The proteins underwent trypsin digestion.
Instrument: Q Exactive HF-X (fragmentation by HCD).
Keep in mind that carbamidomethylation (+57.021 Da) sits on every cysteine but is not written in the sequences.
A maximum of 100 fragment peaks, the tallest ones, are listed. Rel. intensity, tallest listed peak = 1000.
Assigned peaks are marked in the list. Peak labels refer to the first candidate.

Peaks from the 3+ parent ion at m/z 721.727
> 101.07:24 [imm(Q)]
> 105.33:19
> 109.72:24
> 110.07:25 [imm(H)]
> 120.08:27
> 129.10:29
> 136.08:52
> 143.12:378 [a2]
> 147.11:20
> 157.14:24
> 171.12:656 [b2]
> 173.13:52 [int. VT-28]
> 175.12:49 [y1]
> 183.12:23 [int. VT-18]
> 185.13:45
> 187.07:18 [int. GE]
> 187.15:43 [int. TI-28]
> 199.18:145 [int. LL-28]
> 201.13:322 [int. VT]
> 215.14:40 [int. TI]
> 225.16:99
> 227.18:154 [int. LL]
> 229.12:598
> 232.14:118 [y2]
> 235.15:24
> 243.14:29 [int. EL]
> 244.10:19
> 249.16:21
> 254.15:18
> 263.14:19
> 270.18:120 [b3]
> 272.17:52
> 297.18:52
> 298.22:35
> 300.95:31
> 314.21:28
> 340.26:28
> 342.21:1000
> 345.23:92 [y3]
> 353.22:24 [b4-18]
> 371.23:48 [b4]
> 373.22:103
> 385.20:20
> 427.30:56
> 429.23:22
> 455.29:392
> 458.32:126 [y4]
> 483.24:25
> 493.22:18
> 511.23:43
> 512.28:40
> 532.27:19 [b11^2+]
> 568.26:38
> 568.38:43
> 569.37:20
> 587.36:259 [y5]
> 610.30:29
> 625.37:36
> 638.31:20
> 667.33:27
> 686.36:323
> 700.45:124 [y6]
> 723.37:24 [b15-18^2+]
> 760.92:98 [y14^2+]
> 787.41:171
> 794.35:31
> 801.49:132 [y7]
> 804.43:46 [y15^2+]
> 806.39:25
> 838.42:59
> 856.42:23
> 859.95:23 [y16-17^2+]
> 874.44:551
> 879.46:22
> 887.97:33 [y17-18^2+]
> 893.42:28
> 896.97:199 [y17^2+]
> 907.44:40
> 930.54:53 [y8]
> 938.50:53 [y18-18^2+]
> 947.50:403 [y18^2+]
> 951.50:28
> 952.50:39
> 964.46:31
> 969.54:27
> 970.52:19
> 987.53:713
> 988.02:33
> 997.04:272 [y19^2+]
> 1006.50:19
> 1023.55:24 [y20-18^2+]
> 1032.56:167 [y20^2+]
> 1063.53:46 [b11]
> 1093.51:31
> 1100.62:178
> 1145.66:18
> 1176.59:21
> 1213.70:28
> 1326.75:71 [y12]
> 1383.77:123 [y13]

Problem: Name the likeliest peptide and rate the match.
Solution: {"VAVTGQSHGPELGETIELLGR": "99%"}
Further peaks fit a co-eluting peptide: DILIISTPTDTPR, 2+, precursor 721.41. Ions: b2 229.12, b3 342.21, y3 373.22, b4 455.29, b5 568.38, y6 686.36, y7 787.41, y8 874.44, y9 987.53, y10 1100.62, y11 1213.70